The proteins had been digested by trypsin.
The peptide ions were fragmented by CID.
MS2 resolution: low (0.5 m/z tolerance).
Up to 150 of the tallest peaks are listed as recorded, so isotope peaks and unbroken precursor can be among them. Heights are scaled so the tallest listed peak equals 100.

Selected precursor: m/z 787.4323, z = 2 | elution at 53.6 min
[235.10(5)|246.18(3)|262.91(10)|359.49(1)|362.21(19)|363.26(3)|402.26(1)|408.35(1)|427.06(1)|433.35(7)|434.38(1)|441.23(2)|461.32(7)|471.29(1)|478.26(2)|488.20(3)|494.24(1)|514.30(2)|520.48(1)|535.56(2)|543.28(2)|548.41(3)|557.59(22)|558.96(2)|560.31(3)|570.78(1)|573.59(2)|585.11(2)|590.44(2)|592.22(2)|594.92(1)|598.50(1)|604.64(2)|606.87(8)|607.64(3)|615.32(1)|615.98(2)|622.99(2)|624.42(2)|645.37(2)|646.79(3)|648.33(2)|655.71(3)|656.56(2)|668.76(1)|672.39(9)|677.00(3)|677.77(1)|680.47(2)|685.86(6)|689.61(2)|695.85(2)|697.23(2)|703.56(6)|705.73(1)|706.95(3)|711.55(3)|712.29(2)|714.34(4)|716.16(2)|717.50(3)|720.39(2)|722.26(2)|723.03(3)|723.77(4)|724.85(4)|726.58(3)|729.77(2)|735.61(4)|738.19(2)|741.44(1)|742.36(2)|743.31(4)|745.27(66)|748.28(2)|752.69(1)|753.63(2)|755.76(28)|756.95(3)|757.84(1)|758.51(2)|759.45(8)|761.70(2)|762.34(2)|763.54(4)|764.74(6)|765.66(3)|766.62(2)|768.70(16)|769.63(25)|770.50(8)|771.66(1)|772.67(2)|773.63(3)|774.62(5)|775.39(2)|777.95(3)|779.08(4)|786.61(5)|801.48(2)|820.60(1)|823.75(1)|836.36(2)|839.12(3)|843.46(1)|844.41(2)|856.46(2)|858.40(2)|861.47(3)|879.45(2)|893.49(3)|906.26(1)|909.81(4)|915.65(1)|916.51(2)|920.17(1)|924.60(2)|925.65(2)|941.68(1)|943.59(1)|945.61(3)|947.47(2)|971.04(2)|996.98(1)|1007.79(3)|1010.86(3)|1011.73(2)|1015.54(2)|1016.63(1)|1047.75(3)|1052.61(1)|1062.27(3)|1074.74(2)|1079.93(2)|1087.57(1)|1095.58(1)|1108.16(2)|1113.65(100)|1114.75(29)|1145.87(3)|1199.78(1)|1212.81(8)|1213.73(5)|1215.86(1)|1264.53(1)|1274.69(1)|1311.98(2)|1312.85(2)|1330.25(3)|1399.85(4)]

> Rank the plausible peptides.
VYVVPTNEELAIAR
Assignment confidence: high, 99%

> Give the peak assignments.
235.10: a2; 246.18: y2; 362.21: b3; 363.26: b3 isotope; 433.35: a4; 461.32: b4; 557.59: y10(2+); 606.87: y11(2+); 672.39: y6; 801.48: y7; 1113.65: y10; 1114.75: y10 isotope; 1399.85: b13